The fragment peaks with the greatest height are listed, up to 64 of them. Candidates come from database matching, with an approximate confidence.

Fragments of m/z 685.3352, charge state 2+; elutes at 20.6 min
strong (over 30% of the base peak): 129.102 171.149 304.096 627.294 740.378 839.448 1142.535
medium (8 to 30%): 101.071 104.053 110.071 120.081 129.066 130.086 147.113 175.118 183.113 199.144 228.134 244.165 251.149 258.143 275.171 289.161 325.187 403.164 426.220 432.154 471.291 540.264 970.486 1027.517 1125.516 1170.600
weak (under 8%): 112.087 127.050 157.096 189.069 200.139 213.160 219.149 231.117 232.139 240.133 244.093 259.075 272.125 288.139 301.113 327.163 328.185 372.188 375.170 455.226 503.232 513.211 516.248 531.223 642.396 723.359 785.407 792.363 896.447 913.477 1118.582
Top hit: AGVN(+0.98)GMVLSNHGGR (confidence 99%)
PTMs: deamidation on N4
Precursor error: -0.7 ppm
Explained intensity: 69%
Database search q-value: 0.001
Protein match: Uncharacterized protein (PCOR1329_LOCUS34230, A0ABN9T029)
Position in protein: 365-378
Precursor neutral mass: 1368.656 Da
Annotation: 175.118 -> y1; 232.139 -> y2; 289.161 -> y3; 426.220 -> y4; 540.264 -> y5; 627.294 -> y6; 740.378 -> y7; 839.448 -> y8; 970.486 -> y9; 1027.517 -> y10; 1142.535 -> y11; 129.066 -> b2; 228.134 -> b3; 531.223 -> b6; 723.359 -> y7-NH3; 1125.516 -> y11-NH3; 513.211 -> b6-H2O; 101.071 -> a2; 200.139 -> a3; 129.102 -> internal GV-CO; 157.096 -> internal GV; 189.069 -> internal GM; 213.160 -> internal VL; 231.117 -> internal MV; 272.125 -> internal GVN(+0.98); 288.139 -> internal GMV; 304.096 -> internal N(+0.98)GM; 403.164 -> internal VN(+0.98)GM; 104.053 -> imm(M); 110.071 -> imm(H); 112.087 -> imm(R-NH3)

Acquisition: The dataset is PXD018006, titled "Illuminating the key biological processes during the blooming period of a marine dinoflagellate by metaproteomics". The material is from Prorocentrum donghaiense. Recorded for this sample: material: cells (field phytoplankton); setting: coastal sea, dinoflagellate bloom area; extract: tryptic peptides, high-pH reversed-phase fraction. Peptides were produced with trypsin as the protease. The instrument was Q Exactive HF, and the fragmentation method was HCD.